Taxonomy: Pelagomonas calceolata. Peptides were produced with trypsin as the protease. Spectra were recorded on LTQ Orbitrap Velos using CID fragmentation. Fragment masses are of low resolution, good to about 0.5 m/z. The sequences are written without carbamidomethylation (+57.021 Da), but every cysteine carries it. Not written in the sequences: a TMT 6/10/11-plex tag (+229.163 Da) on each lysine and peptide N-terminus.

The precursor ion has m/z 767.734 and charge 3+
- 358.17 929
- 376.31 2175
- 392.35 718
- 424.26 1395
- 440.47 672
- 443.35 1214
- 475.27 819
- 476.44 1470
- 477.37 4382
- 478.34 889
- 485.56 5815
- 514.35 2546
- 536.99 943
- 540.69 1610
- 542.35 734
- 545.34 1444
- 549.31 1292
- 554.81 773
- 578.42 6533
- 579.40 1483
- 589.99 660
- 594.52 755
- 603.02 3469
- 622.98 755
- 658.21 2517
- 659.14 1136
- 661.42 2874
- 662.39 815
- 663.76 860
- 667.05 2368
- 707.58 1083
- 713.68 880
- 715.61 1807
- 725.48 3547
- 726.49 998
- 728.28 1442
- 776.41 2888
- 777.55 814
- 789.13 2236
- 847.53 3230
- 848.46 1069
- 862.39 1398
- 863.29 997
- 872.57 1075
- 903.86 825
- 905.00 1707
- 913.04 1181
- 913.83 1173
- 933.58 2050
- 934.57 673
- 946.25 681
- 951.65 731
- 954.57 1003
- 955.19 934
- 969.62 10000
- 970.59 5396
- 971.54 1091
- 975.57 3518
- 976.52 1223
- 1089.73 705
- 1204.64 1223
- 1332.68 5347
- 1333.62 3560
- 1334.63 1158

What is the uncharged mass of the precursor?
Subtract 1.00728 from the m/z and multiply the result by 3: 2300.180 Da.

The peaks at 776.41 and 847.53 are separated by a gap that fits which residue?
The peaks are 71.12 apart, matching alanine (A) with residue mass 71.04.

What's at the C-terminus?
K = lysine.

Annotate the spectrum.
* 376.31 = y1
* 443.35 = b3
* 477.37 = y2
* 478.34 = y2 13C
* 485.56 = y6^2+
* 514.35 = b4
* 545.34 = b9^2+
* 549.31 = y7^2+
* 578.42 = y3
* 579.40 = y3 13C
* 603.02 = b10^2+
* 661.42 = b5
* 662.39 = b5 13C
* 663.76 = y9^2+
* 667.05 = b11^2+
* 715.61 = b12^2+
* 725.48 = y4
* 726.49 = y4 13C
* 728.28 = y10^2+
* 776.41 = b6
* 777.55 = b6 13C
* 789.13 = b13^2+
* 847.53 = b7
* 848.46 = b7 13C
* 862.39 = b14^2+
* 872.57 = y5
* 913.04 = b15^2+
* 951.65 = y6-H2O
* 954.57 = b16-H2O^2+
* 969.62 = y6
* 970.59 = y6 13C
* 975.57 = b8
* 976.52 = b8 13C
* 1089.73 = b9
* 1204.64 = b10
* 1332.68 = b11
* 1333.62 = b11 13C

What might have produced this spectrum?
1. AAAAFDAQNDQPFFTTK, 99%

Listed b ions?
b3, b4, b5, b6, b7, b8, b9, b10, b11, b12, b13, b14 and b15.

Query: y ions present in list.
y1, y2, y3, y4, y5, y6, y7, y9 and y10.

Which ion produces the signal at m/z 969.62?
Peak at m/z 969.62, assigned y6: the last 6 residues (PFFTTK), charge 1+.

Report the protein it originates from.
peptidylprolyl isomerase (PECAL_5P28470, A0A8J2X2G1), residues 78 to 94.